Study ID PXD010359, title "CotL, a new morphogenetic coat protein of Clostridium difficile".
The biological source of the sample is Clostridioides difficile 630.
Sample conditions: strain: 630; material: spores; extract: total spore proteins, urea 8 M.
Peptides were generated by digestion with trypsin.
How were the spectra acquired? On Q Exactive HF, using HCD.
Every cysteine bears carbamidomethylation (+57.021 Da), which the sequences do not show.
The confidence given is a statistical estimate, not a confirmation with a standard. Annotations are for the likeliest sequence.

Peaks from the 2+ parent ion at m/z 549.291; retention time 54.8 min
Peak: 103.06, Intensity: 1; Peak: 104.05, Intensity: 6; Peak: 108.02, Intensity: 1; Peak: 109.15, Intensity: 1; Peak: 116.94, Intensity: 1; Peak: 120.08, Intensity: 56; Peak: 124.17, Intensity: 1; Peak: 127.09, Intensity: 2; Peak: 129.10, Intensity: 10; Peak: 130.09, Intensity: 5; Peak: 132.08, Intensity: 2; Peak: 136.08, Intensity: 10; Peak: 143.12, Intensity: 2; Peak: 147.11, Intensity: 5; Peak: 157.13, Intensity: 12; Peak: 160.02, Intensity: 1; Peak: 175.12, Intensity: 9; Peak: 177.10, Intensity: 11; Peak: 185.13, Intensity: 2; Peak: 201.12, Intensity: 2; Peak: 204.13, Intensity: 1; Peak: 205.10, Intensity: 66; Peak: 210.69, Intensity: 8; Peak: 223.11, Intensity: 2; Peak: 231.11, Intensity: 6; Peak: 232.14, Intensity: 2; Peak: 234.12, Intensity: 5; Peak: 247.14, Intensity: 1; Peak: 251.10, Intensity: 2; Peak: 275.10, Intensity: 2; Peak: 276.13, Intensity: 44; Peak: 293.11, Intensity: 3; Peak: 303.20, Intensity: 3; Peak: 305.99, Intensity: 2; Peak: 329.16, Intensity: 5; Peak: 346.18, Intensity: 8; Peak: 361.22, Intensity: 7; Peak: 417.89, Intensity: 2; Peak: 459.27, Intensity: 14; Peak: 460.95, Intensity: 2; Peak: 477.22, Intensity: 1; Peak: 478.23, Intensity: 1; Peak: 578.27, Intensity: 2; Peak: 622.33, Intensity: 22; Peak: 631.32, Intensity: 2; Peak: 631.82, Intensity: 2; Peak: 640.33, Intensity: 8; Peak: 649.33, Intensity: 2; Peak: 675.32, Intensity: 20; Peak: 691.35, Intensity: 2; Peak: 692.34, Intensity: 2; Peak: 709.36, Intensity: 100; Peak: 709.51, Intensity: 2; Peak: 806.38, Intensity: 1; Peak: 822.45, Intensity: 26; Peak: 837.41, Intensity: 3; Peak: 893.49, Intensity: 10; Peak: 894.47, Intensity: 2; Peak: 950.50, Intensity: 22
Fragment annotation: y_1 +R at 175.12 | y_2 +G at 232.14 | y_3 +N at 346.18 | y_4 +I at 459.27 | y_5 +Y at 622.33 | y_6 +S at 709.36 | y_7 +I at 822.45 | y_8 +A at 893.49 | y_9 +G at 950.50 | b_2 +FG at 205.10 | b_3 +A at 276.13 | y_3-17 at 329.16 | y_6-18 at 691.35 | y_6-17 at 692.34 | a_2 at 177.10 | internal AI-28 at 157.13 | internal AI at 185.13 | internal IS at 201.12 | internal SY-28 at 223.11 | internal SY at 251.10 | internal SYIN at 478.23 | imm(F) at 120.08 | imm(Y) at 136.08
Best match: FGAISYINGR, probability 0.99
Modifications: none | Chemical formula: C50H76N14O14 | Calculated mass: 1096.5665 Da | Cleavages seen: 9 of 9 | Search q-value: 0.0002 | Residues whose order the peaks leave open: none